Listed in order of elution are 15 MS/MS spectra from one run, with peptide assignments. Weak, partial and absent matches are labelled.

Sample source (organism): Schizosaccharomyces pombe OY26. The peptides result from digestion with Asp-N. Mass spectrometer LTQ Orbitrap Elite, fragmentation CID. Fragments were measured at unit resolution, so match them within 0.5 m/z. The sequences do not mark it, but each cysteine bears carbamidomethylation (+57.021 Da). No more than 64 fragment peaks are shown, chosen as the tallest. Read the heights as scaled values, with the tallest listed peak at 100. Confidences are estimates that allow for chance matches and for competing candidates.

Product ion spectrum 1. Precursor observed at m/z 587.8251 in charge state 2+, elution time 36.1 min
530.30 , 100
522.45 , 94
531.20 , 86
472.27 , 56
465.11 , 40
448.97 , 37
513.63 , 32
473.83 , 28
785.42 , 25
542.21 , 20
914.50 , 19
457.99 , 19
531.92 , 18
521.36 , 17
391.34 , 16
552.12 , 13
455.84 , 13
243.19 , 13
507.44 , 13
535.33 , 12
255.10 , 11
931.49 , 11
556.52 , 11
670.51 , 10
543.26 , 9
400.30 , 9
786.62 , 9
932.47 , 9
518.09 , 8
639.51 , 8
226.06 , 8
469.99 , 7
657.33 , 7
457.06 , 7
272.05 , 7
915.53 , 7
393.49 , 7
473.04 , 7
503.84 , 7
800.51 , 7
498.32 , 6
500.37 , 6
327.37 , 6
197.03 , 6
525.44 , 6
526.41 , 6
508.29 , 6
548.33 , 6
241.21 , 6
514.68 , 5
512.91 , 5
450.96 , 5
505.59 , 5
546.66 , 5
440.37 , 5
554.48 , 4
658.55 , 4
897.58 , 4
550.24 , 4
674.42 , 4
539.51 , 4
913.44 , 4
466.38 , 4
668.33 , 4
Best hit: DKGRLSKEEI (confident)
Precursor mass error: +0.3 ppm | Bonds covered: 6 of 9
Peak labels: 226.06 is b2-H2O | 243.19 is y2-H2O | 440.37 is b4-NH3 | 466.38 is y8²⁺ | 518.09 is y4 | 522.45 is b9²⁺ | 530.30 is y9²⁺ | 657.33 is b6 | 785.42 is b7 | 897.58 is b8-NH3 | 913.44 is y8-H2O | 914.50 is b8 | 915.53 is b8 M+1 | 931.49 is y8 | 932.47 is y8 M+1

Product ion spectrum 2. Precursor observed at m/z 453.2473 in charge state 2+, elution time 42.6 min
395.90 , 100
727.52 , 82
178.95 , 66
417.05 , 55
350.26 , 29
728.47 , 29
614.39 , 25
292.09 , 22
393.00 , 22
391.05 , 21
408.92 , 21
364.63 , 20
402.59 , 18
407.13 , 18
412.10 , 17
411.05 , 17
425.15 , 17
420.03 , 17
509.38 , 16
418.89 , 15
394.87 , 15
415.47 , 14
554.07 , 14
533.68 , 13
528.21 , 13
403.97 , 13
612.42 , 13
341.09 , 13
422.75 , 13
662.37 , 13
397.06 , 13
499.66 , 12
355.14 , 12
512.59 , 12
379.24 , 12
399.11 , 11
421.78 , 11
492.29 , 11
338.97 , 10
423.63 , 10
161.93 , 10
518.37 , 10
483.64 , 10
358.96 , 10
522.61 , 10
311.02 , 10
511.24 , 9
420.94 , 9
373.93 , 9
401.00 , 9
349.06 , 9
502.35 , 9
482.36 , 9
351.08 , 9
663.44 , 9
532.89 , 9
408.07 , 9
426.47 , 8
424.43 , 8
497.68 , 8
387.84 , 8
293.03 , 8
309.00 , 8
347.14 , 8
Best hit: DKRTILC (tentative)
Peak labels: 178.95 is y1 | 292.09 is y2 | 395.90 is y6²⁺ | 614.39 is b5 | 662.37 is y5 | 727.52 is b6 | 728.47 is b6 M+1

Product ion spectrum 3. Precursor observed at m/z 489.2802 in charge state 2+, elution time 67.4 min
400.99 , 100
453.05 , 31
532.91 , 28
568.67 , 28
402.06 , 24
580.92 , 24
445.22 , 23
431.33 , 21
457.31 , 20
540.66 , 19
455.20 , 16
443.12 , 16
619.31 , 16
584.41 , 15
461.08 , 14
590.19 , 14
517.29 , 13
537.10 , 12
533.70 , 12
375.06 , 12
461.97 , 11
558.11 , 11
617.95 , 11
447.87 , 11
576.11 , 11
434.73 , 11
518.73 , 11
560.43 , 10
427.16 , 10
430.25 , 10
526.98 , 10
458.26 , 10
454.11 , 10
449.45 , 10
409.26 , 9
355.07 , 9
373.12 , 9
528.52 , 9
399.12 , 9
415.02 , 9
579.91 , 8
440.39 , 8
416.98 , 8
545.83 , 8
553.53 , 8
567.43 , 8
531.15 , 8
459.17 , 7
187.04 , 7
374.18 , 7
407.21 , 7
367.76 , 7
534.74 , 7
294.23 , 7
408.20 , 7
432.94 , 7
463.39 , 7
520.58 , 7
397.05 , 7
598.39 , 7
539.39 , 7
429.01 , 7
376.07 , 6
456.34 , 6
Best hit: no reliable match

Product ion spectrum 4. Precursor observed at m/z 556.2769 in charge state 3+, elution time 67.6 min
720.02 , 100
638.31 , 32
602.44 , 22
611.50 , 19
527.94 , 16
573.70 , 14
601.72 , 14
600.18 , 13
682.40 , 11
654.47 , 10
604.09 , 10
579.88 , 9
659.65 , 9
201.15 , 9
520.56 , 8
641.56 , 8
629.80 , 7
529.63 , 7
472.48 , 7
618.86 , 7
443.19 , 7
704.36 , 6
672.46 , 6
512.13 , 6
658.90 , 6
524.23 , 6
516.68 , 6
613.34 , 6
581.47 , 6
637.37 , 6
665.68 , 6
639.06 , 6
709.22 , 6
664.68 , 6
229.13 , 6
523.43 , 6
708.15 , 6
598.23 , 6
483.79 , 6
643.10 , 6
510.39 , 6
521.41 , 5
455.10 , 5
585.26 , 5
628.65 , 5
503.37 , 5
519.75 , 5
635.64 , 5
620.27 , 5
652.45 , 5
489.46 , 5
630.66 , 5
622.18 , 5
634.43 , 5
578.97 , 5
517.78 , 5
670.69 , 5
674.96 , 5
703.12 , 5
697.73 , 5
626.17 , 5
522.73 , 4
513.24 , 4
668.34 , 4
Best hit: no peptide assigned

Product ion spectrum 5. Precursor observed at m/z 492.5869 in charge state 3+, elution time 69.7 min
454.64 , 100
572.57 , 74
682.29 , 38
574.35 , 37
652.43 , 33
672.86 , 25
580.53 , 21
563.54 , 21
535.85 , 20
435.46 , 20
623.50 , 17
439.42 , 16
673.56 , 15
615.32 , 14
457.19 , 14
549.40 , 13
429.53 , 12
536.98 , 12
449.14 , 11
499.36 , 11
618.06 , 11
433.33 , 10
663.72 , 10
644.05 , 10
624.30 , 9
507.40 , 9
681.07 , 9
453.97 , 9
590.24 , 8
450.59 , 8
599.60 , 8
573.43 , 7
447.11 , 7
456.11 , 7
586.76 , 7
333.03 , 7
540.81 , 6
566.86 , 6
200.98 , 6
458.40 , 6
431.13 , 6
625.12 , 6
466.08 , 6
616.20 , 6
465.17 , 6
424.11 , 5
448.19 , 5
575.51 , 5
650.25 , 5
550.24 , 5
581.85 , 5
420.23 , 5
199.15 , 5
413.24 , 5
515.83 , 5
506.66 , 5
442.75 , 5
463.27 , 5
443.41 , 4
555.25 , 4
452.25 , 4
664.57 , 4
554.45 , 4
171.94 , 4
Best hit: DGCFSKFRKAFI (fairly confident)
Precursor mass error: -0.2 ppm | Bonds covered: 4 of 11
Peak labels: 435.46 is y10³⁺ | 449.14 is b11³⁺ | 454.64 is y11³⁺ | 572.57 is y9²⁺ | 652.43 is y10²⁺ | 672.86 is b11²⁺ | 681.07 is y11²⁺

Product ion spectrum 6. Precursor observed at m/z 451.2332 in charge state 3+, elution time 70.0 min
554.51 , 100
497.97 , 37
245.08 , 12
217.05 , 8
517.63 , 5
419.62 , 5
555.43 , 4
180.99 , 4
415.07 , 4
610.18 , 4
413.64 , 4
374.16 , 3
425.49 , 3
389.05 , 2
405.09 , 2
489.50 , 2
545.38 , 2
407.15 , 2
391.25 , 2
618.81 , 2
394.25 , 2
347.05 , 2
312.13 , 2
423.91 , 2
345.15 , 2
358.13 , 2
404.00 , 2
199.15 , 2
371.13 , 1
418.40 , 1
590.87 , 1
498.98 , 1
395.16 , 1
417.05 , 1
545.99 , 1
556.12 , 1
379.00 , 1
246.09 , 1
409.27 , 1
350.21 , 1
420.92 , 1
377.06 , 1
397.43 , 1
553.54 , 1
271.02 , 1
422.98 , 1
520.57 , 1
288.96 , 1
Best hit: DELSTLRKFQD (fairly confident)
Precursor mass error: -0.1 ppm | Bonds covered: 2 of 10
Peak labels: 217.05 is a2 | 245.08 is b2 | 497.97 is y8²⁺ | 554.51 is y9²⁺

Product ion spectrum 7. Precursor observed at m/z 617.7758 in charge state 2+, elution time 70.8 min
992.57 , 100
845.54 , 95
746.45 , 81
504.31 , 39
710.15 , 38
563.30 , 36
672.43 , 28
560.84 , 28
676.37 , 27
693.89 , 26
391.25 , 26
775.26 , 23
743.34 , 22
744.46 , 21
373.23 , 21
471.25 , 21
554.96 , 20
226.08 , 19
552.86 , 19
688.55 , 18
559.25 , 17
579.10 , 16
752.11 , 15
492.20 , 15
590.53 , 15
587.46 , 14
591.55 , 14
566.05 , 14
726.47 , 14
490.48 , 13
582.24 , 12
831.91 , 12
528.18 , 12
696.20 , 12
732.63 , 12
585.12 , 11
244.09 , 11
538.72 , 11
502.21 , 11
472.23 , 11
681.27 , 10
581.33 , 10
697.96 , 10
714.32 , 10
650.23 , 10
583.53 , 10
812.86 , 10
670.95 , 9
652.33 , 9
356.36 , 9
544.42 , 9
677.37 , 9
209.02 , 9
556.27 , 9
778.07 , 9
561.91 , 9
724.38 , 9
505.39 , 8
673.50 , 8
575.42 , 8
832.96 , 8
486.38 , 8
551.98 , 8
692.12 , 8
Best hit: ENFTAMVPYY (leaning)
Peak labels: 226.08 is b2-H2O | 244.09 is b2 | 373.23 is b3-H2O | 391.25 is b3 | 492.20 is b4 | 563.30 is b5 | 672.43 is y5 | 673.50 is y5 M+1 | 676.37 is b6-H2O | 677.37 is b6-H2O M+1 | 743.34 is y6

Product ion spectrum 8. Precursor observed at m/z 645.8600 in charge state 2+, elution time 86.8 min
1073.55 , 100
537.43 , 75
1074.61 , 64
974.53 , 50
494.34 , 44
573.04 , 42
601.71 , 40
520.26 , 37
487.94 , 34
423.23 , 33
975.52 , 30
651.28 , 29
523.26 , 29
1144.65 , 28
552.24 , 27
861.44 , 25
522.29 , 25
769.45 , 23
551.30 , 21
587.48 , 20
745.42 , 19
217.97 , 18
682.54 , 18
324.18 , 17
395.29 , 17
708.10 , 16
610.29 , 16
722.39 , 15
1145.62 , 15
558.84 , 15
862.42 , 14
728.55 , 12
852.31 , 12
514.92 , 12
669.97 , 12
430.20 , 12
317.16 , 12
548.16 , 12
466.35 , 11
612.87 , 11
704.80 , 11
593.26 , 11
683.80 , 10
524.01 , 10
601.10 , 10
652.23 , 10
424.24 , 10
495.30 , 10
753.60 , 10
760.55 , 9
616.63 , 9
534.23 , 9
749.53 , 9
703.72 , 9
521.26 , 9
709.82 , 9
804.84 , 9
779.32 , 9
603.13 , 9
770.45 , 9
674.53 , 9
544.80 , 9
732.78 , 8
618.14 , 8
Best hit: unidentified

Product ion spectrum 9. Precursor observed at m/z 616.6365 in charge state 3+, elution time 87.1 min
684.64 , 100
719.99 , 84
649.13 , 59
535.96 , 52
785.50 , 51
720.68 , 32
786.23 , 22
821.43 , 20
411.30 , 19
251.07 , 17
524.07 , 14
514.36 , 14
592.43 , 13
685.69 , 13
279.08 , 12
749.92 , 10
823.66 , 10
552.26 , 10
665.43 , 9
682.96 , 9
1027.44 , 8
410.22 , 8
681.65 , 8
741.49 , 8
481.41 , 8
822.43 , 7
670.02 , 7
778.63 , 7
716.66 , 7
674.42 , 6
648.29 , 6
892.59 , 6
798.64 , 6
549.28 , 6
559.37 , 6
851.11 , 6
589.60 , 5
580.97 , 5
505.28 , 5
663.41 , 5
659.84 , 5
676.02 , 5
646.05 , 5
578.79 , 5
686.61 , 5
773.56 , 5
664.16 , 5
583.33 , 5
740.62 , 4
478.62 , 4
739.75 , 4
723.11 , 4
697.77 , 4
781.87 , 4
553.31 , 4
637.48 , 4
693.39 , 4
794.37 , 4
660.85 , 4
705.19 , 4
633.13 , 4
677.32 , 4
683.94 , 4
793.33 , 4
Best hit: DYMAALIPCIKERMH (confident)
Precursor mass error: -0.8 ppm | Bonds covered: 6 of 14
Peak labels: 251.07 is a2 | 279.08 is b2 | 410.22 is b3 | 481.41 is b4 | 524.07 is y13³⁺ | 535.96 is y8²⁺ | 552.26 is b5 | 553.31 is b5 M+1 | 592.43 is y9²⁺ | 649.13 is y10²⁺ | 665.43 is b6 | 684.64 is y11²⁺ | 719.99 is y12²⁺ | 778.63 is b7 | 785.50 is y13²⁺

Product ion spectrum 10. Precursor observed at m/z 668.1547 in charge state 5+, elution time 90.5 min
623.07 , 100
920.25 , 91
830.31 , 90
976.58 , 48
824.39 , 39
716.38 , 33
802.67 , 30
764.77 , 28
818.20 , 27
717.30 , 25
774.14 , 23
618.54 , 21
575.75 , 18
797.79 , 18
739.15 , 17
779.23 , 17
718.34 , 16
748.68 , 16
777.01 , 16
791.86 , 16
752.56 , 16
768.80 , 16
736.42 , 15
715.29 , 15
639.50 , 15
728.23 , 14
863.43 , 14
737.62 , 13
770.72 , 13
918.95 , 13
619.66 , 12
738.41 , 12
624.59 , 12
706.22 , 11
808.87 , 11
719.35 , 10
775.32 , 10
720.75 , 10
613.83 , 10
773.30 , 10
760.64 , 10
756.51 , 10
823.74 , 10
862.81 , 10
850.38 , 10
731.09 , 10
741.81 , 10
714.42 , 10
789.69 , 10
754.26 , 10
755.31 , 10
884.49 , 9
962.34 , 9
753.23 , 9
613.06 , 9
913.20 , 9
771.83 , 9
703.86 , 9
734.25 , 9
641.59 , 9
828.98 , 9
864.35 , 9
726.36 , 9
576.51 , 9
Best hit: no confident match

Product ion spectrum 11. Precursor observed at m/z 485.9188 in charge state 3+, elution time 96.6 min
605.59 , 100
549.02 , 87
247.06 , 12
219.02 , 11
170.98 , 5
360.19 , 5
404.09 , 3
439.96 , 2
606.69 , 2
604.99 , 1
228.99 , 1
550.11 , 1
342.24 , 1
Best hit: DMIFASFIRRAE (fairly confident)
Precursor mass error: +0.4 ppm | Bonds covered: 2 of 11
Peak labels: 219.02 is y2 or a2 | 247.06 is b2 | 360.19 is b3 | 404.09 is y10³⁺ | 549.02 is y9²⁺ | 605.59 is y10²⁺

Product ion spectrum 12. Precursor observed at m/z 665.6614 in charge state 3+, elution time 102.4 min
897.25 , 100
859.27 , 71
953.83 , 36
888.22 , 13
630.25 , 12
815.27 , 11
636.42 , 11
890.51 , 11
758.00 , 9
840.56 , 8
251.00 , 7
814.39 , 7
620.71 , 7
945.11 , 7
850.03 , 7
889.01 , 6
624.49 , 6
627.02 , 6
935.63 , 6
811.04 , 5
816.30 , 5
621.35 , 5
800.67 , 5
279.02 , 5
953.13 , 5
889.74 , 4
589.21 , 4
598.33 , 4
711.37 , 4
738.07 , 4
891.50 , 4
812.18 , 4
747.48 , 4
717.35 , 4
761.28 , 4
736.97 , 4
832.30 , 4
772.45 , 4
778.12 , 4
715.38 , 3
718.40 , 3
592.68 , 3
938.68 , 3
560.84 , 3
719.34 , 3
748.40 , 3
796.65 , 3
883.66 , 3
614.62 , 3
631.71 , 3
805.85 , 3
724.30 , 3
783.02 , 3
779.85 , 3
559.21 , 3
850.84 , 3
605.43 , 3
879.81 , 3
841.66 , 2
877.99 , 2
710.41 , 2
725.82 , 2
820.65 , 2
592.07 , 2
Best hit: DYSSSEEFLKEHLNILA (fairly confident)
Precursor mass error: -0.5 ppm | Bonds covered: 4 of 16
Peak labels: 279.02 is b2 | 630.25 is b16-H2O³⁺ | 636.42 is b16³⁺ | 815.27 is y14²⁺ | 859.27 is y15²⁺ | 888.22 is b15-H2O²⁺ | 897.25 is b15²⁺ | 953.83 is b16²⁺

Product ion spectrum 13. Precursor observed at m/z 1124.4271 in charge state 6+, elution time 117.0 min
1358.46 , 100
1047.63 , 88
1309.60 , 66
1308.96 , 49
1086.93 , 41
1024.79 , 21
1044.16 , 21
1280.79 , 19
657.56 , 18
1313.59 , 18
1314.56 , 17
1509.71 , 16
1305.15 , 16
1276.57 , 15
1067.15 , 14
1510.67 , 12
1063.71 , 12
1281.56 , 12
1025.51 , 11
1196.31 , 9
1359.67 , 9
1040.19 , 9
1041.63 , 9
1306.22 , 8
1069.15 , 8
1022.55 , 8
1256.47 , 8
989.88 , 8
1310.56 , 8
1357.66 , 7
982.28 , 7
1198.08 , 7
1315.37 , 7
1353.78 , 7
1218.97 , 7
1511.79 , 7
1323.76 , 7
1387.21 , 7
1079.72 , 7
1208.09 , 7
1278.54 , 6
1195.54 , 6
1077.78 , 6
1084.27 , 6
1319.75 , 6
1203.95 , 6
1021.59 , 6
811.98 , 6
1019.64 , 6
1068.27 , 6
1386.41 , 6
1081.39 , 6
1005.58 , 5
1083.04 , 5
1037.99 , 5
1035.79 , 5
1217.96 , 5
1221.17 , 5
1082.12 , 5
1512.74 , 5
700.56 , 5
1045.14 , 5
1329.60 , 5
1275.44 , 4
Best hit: no reliable match

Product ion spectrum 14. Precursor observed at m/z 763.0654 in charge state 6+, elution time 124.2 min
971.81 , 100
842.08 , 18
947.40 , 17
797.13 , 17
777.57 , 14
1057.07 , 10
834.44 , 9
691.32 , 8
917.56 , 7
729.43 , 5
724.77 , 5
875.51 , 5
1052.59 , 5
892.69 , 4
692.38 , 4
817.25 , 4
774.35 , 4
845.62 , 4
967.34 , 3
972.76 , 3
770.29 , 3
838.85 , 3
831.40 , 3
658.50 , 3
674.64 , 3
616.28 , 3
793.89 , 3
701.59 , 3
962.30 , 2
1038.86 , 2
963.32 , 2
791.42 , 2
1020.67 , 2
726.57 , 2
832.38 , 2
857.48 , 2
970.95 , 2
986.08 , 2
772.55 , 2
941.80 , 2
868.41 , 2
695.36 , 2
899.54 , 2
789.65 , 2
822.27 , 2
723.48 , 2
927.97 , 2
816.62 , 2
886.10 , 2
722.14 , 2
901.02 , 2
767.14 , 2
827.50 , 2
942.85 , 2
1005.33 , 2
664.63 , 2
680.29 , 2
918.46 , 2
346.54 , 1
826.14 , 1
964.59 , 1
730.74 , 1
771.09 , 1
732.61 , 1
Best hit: unassigned

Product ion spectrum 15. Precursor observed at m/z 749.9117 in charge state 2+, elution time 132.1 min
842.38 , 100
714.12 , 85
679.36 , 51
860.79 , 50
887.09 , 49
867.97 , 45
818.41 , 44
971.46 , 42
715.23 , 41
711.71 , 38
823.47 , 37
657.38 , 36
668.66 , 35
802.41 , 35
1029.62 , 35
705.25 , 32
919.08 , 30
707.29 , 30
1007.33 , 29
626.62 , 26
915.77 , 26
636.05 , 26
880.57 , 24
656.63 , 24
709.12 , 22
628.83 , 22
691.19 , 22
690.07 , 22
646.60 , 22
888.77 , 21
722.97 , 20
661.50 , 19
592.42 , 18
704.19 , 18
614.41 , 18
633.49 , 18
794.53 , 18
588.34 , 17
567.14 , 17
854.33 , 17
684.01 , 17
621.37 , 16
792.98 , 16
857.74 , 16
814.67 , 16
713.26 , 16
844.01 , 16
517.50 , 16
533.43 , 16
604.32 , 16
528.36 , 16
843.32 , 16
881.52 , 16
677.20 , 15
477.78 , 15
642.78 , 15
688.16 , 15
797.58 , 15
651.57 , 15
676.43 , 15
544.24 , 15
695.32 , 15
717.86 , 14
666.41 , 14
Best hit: no reliable match